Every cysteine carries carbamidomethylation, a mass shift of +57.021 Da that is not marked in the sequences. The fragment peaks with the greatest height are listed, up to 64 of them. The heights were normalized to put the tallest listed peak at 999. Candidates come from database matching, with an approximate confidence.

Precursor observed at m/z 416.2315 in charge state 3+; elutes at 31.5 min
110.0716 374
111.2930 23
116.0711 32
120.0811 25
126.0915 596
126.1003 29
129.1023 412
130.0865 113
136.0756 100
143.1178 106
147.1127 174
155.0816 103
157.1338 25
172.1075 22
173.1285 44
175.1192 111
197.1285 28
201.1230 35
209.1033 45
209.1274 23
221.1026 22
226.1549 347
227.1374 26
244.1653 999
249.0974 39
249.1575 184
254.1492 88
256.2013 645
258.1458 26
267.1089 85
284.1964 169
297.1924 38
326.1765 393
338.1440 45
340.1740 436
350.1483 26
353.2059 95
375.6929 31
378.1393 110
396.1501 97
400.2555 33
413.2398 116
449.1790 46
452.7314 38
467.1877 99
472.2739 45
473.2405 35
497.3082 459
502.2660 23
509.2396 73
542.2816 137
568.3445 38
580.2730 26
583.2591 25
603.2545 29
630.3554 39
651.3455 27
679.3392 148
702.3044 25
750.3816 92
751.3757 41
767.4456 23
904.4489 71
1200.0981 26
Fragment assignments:
147.1127,y1
244.1653,y2
400.2555,y4
497.3082,y5
249.1575,y5++
568.3445,y6
353.2059,y7++
284.1964,b2
413.2398,b3
542.2816,b4
679.3392,b5
340.1740,b5++
750.3816,b6
375.6929,b6++
904.4489,b8
452.7314,b8++
502.2660,b9++
129.1023,y1-H2O
130.0865,y1-NH3
226.1549,y2-H2O
227.1374,y2-NH3
473.2405,y9-H2O++
143.1178,a1
256.2013,a2
651.3455,a5
155.0816,internal PG
197.1285,internal VP
209.1033,internal HA
249.0974,internal EH-H2O
254.1492,internal PGV
267.1089,internal EH
338.1440,internal EHA
378.1393,internal EEH-H2O
396.1501,internal EEH
467.1877,internal EEHA
110.0716,H immonium
Potential peptides:
#1 [Acetyl]-KIEEHAPGVPK (high)
Modifications: acetylation on the N-terminus
Theoretical neutral mass: 1245.6717 Da
Error: +0.7 ppm
Share of listed intensity explained: 75%
Backbone bonds with an ion: 9 of 10
Order taken from the database: K1-I2

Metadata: The specimen is from Homo sapiens. Proteolysis: trypsin. MS2 fragmentation method: HCD.